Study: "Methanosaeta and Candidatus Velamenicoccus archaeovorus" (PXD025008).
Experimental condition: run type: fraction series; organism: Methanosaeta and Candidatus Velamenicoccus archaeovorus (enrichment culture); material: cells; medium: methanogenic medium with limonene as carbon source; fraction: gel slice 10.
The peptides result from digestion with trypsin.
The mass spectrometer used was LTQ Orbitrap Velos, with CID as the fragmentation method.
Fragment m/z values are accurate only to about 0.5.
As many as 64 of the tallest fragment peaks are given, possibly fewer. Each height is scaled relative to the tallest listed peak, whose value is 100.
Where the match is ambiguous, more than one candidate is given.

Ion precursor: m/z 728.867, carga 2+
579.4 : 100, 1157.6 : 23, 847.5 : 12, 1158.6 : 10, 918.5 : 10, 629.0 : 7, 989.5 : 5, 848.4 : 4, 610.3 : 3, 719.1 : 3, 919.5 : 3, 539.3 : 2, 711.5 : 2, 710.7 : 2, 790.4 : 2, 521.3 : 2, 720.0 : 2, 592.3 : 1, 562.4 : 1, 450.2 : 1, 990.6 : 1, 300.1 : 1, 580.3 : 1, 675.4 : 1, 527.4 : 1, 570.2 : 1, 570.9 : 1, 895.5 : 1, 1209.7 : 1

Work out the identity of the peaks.
562.4 is y(5), 675.4 is y(6), 847.5 is y(8), 918.5 is y(9), 989.5 is y(10), 1157.6 is y(12), 579.4 is y(12)++, 629.0 is y(13)++, 539.3 is b(6), 610.3 is b(7), 895.5 is b(10), 1209.7 is b(13), 521.3 is b(6)-H2O, 592.3 is b(7)-H2O, 848.4 is y(8) iso1, 919.5 is y(9) iso1, 990.6 is y(10) iso1, 1158.6 is y(12) iso1

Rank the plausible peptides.
EAVPAAAGDINAETK
Probability: 99%

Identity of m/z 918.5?
That peak, m/z 918.5, is y(9): the last 9 residues (AGDINAETK), charge 1+.